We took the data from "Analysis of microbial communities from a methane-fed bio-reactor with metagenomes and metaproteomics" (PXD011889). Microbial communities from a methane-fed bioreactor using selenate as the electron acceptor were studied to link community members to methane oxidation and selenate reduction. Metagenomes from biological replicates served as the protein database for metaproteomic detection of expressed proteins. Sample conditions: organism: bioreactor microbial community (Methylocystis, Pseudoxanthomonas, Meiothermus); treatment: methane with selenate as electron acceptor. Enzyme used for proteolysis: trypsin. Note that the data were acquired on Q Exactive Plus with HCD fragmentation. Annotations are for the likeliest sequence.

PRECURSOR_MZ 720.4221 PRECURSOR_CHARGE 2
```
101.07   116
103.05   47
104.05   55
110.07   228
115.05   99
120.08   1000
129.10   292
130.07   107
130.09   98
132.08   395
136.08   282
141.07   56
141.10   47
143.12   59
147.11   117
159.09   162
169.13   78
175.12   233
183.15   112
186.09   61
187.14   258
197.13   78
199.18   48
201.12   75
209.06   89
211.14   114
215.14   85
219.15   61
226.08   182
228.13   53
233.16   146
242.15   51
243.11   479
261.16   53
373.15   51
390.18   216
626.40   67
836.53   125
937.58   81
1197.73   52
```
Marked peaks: 175.12 [y1 +R] | 626.40 [y5] | 836.53 [y7 +PI] | 937.58 [y8 +T] | 1197.73 [y10 +FI] | 243.11 [b2 +NQ] | 390.18 [b3 +F] | 226.08 [b2-NH3] | 373.15 [b3-NH3] | 183.15 [internal PI-CO] | 187.14 [internal IT-CO] | 197.13 [internal IT-H2O] | 211.14 [internal PI] | 215.14 [internal IT] | 233.16 [internal FI-CO] | 242.15 [internal IQ] | 261.16 [internal FI] | 101.07 [imm. Q] | 120.08 [imm. F]
Proposed peptides:
- NQFITPIPLIQR	very strong
Chemical formula: C67H110N18O17
Calculated mass: 1438.8296 Da
Explained intensity: 58%
Cleavages seen: 6 of 11
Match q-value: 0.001
Precursor neutral mass: 1438.830 Da
Order not fixed by the main ion series: N1-Q2, P6-I7, P8-Q11